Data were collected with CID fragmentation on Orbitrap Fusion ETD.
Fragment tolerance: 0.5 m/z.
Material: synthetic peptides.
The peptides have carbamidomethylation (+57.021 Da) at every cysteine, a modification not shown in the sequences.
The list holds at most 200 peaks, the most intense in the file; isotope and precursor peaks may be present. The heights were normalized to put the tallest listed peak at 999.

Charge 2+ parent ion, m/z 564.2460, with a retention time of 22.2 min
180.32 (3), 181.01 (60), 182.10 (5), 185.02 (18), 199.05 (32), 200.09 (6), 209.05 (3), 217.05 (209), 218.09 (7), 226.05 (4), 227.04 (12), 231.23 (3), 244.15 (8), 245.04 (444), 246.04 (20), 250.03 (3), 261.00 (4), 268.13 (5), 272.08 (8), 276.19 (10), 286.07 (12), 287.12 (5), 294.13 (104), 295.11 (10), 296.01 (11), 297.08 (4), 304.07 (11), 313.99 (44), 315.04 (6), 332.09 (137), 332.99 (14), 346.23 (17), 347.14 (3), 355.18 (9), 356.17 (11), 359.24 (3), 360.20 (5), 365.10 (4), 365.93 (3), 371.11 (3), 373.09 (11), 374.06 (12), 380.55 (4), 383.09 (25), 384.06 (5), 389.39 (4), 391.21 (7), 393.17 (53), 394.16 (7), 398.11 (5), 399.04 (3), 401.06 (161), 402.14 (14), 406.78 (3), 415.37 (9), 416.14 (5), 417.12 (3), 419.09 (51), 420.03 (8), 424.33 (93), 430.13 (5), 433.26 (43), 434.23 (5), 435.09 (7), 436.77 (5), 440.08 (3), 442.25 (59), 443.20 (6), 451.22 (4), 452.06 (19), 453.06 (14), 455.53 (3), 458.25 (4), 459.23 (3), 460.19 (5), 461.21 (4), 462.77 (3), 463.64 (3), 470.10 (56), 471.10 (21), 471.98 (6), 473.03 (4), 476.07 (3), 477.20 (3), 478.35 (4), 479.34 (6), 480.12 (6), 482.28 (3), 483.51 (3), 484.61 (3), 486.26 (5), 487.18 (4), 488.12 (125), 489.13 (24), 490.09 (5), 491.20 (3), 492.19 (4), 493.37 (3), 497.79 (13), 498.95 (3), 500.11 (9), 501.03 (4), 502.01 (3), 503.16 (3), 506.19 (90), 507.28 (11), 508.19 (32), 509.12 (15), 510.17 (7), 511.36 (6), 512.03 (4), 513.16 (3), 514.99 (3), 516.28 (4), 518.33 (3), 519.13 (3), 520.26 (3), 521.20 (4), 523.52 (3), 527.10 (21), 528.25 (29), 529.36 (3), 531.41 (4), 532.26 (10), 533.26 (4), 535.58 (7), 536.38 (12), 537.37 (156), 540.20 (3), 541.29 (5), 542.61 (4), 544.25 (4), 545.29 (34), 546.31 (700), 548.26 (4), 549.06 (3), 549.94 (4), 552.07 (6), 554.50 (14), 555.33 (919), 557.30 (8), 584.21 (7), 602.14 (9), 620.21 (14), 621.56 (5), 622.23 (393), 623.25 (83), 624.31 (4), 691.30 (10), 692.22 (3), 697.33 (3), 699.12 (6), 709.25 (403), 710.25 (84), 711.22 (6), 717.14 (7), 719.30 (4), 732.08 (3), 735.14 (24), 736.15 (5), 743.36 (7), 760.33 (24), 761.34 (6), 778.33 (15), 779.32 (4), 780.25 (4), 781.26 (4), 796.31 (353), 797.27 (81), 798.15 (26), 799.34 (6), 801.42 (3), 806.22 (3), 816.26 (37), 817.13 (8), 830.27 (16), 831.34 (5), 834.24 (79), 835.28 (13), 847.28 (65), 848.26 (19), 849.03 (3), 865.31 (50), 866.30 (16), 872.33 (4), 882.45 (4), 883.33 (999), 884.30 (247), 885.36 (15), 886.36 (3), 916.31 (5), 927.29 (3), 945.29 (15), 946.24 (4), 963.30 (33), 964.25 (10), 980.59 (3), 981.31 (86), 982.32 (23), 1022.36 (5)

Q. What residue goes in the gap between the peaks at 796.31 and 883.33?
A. A gap of 87.02 fits serine (S), residue mass 87.03.

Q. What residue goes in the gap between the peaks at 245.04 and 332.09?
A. For a gap of 87.05, the match is serine (S), with residue mass 87.03.

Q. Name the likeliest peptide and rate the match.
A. DESSSGGDVFK
P(correct): 99%
Next best: none

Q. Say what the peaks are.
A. a2+ 217.05, b2+ 245.04, y2+ 294.13, b3-H2O+ 313.99, b3+ 332.09, y3+ 393.17, y3+ iso1 394.16, b4-H2O+ 401.06, b4-H2O+ iso1 402.14, b4+ 419.09, b4+ iso1 420.03, y9++ 442.25, b5-H2O+ 488.12, b5+ 506.19, b5+ iso1 507.28, y4+ 508.19, precursor-H2O++ 555.33, y6+ 622.23, y6+ iso1 623.25, y7+ 709.25, y7+ iso1 710.25, b8+ 735.14, b8+ iso1 736.15, y8+ 796.31, y8+ iso1 797.27, b9-H2O+ 816.26, b9-H2O+ iso1 817.13, b9+ 834.24, b9+ iso1 835.28, y9-H2O+ 865.31, y9-H2O+ iso1 866.30, y9+ 883.33, y9+ iso1 884.30, b10-H2O+ 963.30, b10-H2O+ iso1 964.25, b10+ 981.31, b10+ iso1 982.32

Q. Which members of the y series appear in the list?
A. y2, y3, y4, y6, y7, y8 and y9.

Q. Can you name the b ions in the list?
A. b2, b3, b4, b5, b8, b9 and b10.

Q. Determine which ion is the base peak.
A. mz=883.33; ion=y9+; description=the last 9 residues (SSSGGDVFK), charge 1+

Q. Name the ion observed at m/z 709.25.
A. The annotation at m/z 709.25 is y7+, which stands for the last 7 residues (SGGDVFK), charge 1+.